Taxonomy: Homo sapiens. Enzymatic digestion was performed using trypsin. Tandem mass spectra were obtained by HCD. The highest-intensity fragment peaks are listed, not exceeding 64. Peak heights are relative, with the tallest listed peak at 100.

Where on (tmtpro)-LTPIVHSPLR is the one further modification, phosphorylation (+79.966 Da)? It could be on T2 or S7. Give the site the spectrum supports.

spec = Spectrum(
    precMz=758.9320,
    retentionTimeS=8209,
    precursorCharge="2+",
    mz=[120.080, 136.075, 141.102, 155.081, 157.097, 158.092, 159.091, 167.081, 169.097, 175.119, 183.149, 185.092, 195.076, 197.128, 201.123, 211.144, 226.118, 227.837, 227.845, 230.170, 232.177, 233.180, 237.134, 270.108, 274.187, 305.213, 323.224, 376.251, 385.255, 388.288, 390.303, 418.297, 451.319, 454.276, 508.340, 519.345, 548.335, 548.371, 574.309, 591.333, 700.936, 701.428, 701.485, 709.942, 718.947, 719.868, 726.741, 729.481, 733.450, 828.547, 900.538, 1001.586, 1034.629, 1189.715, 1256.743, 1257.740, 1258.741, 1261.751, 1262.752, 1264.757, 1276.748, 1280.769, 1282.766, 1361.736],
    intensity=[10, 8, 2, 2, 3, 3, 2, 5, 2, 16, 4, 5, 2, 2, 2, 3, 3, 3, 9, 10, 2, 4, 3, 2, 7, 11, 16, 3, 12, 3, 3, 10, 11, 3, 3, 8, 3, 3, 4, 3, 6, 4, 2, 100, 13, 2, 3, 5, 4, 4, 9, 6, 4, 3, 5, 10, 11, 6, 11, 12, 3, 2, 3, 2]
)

What is seen for b2 at 519.345, b4 at 729.481 and b5 at 828.547 fits S7 and does not fit T2. Site assignment: S7 ((tmtpro)-LTPIVHS(ph)PLR).

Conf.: 99%
Annotation: 158.092 = y1-NH3; 175.119 = y1; 183.149 = internal-PI-CO; 211.144 = internal-PI; 237.134 = internal-VH; 305.213 = cleaved tag; 385.255 = y3; 390.303 = a1; 418.297 = b1; 454.276 = y4-H3PO4; 519.345 = b2; 591.333 = y5-H3PO4; 701.485 = a4; 709.942 = precursor-H3PO4++; 729.481 = b4; 828.547 = b5; 900.538 = y8-H3PO4; 1001.586 = y9-H3PO4; 1034.629 = b7-H3PO4